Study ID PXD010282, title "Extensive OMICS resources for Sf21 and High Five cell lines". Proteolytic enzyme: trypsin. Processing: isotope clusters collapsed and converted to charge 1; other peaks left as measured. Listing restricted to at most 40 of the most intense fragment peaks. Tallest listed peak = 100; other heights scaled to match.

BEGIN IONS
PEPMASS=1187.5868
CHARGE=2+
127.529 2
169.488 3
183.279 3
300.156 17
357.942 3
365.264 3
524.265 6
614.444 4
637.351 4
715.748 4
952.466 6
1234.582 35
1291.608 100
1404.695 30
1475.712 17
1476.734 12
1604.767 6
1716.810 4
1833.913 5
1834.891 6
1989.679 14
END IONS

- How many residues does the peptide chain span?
  21 residues.

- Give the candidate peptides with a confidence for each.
  - IADLQTQEALGPGQEGEIWYR (99%)

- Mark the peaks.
  300.156 = b3, 524.265 = y3, 637.351 = y4, 952.466 = y7, 1234.582 = y10, 1291.608 = y11, 1404.695 = y12, 1475.712 = y13, 1604.767 = y14, 1833.913 = y16

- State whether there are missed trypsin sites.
  No site was missed.

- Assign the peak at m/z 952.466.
  The peak at m/z 952.466 belongs to y7, i.e. the last 7 residues (EGEIWYR), charge 1+.

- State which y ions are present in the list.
  y3, y4, y7, y10, y11, y12, y13, y14 and y16.